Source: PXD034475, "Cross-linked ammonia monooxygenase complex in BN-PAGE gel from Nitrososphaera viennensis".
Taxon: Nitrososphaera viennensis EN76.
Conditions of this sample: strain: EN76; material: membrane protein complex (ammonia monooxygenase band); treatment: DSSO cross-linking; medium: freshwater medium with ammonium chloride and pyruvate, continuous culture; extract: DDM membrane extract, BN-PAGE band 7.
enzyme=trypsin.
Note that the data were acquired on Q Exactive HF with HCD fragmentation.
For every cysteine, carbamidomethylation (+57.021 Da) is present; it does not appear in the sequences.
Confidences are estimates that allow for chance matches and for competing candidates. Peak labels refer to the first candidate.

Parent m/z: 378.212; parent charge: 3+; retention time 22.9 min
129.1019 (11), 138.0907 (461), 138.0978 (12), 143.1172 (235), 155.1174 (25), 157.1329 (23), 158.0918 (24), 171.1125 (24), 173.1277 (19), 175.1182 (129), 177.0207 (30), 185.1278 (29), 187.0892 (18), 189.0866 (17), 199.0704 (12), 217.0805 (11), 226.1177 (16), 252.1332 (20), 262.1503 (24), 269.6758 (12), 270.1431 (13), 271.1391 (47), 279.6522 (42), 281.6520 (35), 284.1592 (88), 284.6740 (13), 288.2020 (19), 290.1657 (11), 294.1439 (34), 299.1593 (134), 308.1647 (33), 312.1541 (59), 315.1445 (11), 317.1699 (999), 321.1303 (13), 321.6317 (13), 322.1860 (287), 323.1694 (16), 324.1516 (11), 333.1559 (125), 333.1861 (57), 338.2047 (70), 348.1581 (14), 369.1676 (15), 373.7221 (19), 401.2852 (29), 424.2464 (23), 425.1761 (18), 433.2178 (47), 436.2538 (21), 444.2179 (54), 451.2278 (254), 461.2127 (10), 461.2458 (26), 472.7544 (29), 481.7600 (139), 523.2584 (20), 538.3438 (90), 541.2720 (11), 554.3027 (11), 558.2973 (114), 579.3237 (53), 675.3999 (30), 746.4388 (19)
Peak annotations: y1 +R 175.1182 | y2 +I 288.2020 | y3 +L 401.2852 | y4 +H 538.3438 | y4++ 269.6758 | y5 +H 675.3999 | y5++ 338.2047 | y6 +A 746.4388 | y6++ 373.7221 | y7++ +T 424.2464 | y8++ +D 481.7600 | b2 +GI 171.1125 | y1-NH3 158.0918 | y8-H2O++ 472.7544 | a2 143.1172 | internal DTAH 425.1761
Assignment: GIDTAHHLIR
How sure: almost certain, 99%
Explained intensity: 21%
Protein match: Xylose isomerase domain-containing protein, TIM barrel (NVIE_017840, A0A060HSB1)
Observed mass: 1131.614 Da